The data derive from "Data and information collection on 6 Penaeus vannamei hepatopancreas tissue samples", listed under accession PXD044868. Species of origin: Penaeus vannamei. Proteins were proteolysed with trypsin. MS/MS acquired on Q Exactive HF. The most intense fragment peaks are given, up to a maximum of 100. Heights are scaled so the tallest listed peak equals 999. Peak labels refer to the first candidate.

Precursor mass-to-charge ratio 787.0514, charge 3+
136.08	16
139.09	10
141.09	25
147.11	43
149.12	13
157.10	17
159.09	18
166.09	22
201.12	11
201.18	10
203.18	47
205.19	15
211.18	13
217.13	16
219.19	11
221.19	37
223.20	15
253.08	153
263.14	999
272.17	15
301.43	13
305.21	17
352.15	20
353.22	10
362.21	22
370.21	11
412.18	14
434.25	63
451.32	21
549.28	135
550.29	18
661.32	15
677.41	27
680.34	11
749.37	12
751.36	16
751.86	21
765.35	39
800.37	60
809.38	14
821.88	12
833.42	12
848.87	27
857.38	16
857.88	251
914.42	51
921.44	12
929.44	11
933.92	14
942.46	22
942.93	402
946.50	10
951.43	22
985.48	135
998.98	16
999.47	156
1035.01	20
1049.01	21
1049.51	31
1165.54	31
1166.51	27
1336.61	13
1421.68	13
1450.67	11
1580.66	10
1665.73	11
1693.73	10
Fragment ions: 136.08 = Y immonium | 159.09 = W immonium | 166.09 = y1 | 263.14 = y2 | 362.21 = y3 | 549.28 = b2 | 661.32 = b8++ | 800.37 = b10++ | 848.87 = b11-H2O++ | 857.88 = b11++ | 914.42 = b12++ | 933.92 = b13-H2O++ | 942.93 = b13++ | 951.43 = b5 | 999.47 = b14++ | 1049.01 = b15++ | 1049.51 = b15++ 13C | 1165.54 = b7
Best candidate: [iTRAQ8plex]-EDSEWVDRYDDIGLVPF, 0.99
Mods: an iTRAQ 8-plex tag on the N-terminus
Elemental formula: C100[13C]7H155N24[15N]O35
Calculated monoisotopic mass: 2358.1323 Da
Precursor error: +0.0 ppm
Matched intensity: 67%
Bond coverage: 11 of 16
Precursor neutral mass: 2358.132 Da
Order not shown by the fragments: E1-D2, S3-W5, V6-D7, Y9-D10